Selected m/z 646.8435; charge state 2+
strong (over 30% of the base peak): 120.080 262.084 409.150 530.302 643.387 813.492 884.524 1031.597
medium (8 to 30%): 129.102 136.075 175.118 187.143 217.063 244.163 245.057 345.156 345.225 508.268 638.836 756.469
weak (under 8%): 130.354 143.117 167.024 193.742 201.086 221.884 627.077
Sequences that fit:
1. M[+15.9949]NFAGILGQGLR (99%)
Mods: oxidation on M1
Chemical formula: C56H93N17O16S
Mass error: +1.4 ppm
Bond coverage: 8 of 11
Order not fixed by the main ion series: M1-N2, G8-Q9, G10-L11
Labelled peaks:
immonium F: 120.080
y1: 175.118
b2-NH3: 245.057
b2: 262.084
b3-CH4SO: 345.156
y3: 345.225
b3: 409.150
y5: 530.302
y6: 643.387
y7: 756.469
y8: 813.492
y9: 884.524
y10: 1031.597

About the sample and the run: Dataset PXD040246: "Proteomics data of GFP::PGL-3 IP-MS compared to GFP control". Sample origin: Caenorhabditis elegans. Recorded for this sample: material: embryos; treatment: heat stress (26 °C); extract: GFP-Trap immunoprecipitation. Protease used: trypsin. Mass spectrometer: Orbitrap Exploris 480. Fragmentation method: HCD.